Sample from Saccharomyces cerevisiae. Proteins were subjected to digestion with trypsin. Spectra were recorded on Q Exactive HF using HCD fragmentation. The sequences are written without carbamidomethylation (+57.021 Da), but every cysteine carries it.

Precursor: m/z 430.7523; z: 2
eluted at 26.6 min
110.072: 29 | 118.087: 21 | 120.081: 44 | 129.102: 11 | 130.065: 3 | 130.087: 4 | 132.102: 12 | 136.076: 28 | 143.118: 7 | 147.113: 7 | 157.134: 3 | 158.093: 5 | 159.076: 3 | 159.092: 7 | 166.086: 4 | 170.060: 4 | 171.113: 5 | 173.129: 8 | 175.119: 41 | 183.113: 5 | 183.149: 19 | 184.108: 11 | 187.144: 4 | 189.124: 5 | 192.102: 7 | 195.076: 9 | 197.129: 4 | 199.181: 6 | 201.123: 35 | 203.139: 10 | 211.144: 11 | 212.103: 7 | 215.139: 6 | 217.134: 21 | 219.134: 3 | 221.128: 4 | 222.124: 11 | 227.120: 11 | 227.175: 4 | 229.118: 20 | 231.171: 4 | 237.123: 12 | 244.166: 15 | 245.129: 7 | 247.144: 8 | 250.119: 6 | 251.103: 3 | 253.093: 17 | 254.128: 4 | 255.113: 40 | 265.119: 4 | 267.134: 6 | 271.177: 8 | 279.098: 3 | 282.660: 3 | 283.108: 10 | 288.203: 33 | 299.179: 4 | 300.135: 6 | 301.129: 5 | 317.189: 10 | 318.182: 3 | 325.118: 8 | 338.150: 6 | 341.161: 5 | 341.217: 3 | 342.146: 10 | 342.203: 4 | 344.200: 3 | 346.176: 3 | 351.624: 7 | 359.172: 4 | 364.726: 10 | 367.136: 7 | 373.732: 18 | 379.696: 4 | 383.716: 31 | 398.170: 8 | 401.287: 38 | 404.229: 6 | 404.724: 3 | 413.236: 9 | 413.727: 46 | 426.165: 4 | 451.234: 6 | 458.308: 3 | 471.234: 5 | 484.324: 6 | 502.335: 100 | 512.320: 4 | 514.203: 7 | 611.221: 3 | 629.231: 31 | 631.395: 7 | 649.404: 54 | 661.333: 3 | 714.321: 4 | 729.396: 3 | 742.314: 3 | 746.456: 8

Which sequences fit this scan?
NPFTLIR
Confidence in the match: high, 99%

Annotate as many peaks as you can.
m/z 502.335: y4
m/z 649.404: y5
m/z 120.081: immonium F
m/z 175.119: y1
m/z 401.287: y3
m/z 288.203: y2
m/z 373.732: y6^2
m/z 184.108: a2
m/z 342.146: b3-NH3
m/z 364.726: y6-H2O^2
m/z 195.076: b2-NH3
m/z 271.177: y2-NH3
m/z 746.456: y6
m/z 212.103: b2
m/z 631.395: y5-H2O
m/z 484.324: y4-H2O
m/z 341.161: b3-H2O
m/z 158.093: y1-NH3
m/z 359.172: b3
m/z 346.176: internal PFT

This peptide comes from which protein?
Clustered mitochondria protein 1 (CLU1, Q03690), residues 908 to 914.

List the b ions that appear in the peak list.
b2 and b3.

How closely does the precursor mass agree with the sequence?
Expected m/z 430.7531; deviation -1.8 ppm.